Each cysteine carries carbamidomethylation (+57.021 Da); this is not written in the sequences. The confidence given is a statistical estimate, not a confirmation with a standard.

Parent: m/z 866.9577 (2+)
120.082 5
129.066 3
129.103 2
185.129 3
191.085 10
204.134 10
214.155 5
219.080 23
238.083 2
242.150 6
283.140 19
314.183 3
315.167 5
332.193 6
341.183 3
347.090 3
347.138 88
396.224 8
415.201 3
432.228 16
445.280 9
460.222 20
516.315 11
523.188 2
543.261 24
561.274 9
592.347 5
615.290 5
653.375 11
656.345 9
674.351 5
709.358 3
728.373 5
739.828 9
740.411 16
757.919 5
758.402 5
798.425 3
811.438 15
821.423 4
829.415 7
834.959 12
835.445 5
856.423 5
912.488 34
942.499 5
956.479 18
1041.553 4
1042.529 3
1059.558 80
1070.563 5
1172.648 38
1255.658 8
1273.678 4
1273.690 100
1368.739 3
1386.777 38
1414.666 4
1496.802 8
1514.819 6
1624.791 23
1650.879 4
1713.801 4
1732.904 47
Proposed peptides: {"M(ox)AQITIFTASHALQGK": "99%"}
Modified residues: oxidation on M1
Mass error: +1.8 ppm
Bonds covered: 13 of 15
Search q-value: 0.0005
Source protein: Eburicol 14-alpha-demethylase (SMACR_05737, A0A8S8ZRW9)
Position in protein: 193-208
Species: Sordaria macrospora
Measured neutral mass: 1731.901 Da
Labelled peaks:
ion	m/z
immonium F	120.082
y1-H2O	129.103
internal AL	185.129
a2	191.085
y2	204.134
internal QI-CO	214.155
b2	219.080
internal QI	242.150
b3-CH4SO	283.140
y3-H2O	314.183
y3-NH3	315.167
y3	332.193
b3	347.138
b4-CH4SO	396.224
a4	432.228
y4	445.280
b4	460.222
y5	516.315
b5-H2O	543.261
b5	561.274
y6	653.375
b6-H2O	656.345
b6	674.351
y7	740.411
y14 2+	757.919
y8	811.438
b7	821.423
prec-CH4SO 2+	834.959
y9	912.488
y10-H2O	1041.553
y10-NH3	1042.529
y10	1059.558
y11	1172.648
y12	1273.690
y13	1386.777
y14	1514.819
prec	1732.904

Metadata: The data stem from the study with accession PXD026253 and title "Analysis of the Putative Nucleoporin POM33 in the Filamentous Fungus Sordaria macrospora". Species: Sordaria macrospora. The sample: material: mycelium; medium: biomalt maize medium (BMM), liquid; time: 3 days growth; extract: anti-TagRFP-T pulldown, in-gel tryptic digest. Digested with trypsin. The instrument used was Q Exactive HF. The peak lists were processed by MaxQuant, which moves fragments of known charge to their 1+ m/z.